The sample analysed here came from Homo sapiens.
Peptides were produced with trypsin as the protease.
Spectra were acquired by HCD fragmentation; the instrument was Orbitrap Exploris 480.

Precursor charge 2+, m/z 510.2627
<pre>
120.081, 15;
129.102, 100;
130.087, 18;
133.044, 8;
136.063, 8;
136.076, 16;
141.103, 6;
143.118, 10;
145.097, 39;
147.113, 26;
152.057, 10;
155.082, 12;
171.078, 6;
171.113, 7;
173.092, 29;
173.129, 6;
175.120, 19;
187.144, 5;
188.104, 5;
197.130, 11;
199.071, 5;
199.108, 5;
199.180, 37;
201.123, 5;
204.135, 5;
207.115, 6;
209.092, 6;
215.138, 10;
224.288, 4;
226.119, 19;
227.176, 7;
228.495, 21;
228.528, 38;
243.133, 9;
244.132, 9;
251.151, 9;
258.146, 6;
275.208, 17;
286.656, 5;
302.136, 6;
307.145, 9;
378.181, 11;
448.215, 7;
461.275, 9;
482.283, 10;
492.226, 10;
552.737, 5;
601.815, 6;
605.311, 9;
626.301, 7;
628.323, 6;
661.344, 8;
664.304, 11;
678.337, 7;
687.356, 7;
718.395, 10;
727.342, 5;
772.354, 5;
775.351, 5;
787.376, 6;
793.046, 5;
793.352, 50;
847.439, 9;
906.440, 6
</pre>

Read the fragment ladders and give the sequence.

The uncharged mass of the precursor at m/z 510.2627 (2+) is 1018.511 Da.

y series (read from the C-terminus; start 19.018, water plus a proton):
y1 147.113: +128.095 = K
y2 307.145: +160.032 = C(+57.02)
y3 378.181: +71.036 = A
y4 492.226: +114.045 = N
y5 605.311: +113.085 = L/I
y6 718.395: +113.084 = L/I
y7 847.439: +129.044 = E
Difference between MH+ and the last y ion: 172.08 = a mass that would fit A + T

b ladder from the N-terminus, baseline proton = 1.007:
b2 173.092: +172.085 = a mass that would fit A + T
b3 302.136: +129.044 = E

Reading, N- to C-terminus: [gap 172.085]ELLNAC(cam)K (unresolved stretches are given as masses). Each L may be isoleucine.

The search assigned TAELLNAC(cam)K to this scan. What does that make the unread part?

TA accounts for the 172.085 gap (calc. 172.085).
Its calculated mass is 1018.512 Da, and the precursor gives 1018.511.

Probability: 0.99
Peak labels:
mz,ion
147.113,y1
307.145,y2
378.181,y3
492.226,y4
605.311,y5
718.395,y6
847.439,y7
173.092,b2
302.136,b3
129.102,y1-18
130.087,y1-17
155.082,b2-18
145.097,a2
133.044,Imm-C(cam)